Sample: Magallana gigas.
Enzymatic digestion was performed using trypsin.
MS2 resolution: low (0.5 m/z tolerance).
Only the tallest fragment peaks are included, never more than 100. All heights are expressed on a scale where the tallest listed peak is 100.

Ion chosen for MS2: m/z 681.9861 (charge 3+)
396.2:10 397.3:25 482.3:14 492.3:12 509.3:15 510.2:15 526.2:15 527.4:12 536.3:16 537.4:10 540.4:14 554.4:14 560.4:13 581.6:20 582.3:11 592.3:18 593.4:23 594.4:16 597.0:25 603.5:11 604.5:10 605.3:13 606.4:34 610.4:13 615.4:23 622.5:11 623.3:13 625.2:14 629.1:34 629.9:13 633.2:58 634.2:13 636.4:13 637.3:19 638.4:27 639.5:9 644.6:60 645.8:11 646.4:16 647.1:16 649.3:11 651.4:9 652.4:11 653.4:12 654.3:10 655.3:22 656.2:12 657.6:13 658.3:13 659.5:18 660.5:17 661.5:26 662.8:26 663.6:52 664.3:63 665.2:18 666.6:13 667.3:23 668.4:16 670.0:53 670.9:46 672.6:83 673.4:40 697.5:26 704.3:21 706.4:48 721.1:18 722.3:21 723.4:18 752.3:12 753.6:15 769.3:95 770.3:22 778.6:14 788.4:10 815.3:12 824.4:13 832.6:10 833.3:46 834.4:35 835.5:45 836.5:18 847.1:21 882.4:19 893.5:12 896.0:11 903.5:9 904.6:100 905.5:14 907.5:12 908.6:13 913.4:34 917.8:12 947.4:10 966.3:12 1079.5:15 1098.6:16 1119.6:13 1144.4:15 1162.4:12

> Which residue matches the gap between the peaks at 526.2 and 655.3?
Here the gap is 129.1, a match for glutamate (E) with its residue mass of 129.0.

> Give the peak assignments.
y3 397.3 | y4 526.2 | y10 2+ 606.4 | b6 633.2 | b6 isotope 634.2 | y5 655.3 | y5 isotope 656.2 | b7 704.3 | y12 2+ 706.4 | y6 769.3 | y6 isotope 770.3 | b15 2+ 824.4 | b8 833.3 | y7 882.4 | y16 2+ 913.4 | y9 1098.6 | b11 1162.4

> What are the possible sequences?
AFDDAIAELDTLNEESYK (0.99)